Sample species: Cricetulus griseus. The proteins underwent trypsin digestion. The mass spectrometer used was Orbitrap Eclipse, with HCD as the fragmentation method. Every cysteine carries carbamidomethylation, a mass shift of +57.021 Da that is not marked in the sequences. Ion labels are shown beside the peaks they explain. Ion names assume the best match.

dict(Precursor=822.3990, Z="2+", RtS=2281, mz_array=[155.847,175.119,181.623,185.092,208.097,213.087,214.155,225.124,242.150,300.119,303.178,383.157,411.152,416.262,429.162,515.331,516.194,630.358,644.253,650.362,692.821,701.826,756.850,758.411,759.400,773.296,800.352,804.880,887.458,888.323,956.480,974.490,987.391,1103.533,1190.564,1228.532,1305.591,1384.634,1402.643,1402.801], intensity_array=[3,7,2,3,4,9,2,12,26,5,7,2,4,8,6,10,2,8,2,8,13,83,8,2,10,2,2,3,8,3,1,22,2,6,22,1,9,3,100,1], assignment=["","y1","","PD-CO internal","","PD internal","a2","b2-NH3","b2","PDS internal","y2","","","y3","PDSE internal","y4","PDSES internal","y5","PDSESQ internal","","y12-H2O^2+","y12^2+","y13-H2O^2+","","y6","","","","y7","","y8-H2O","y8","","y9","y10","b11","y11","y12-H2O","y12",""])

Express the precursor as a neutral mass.
1642.783 Da, from (m/z − 1.00728) × 2.

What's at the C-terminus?
Residue: arginine (R).

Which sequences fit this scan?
{"IQPDSESQEDVIQR": "high, 99%"}

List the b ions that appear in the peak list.
b2 and b11.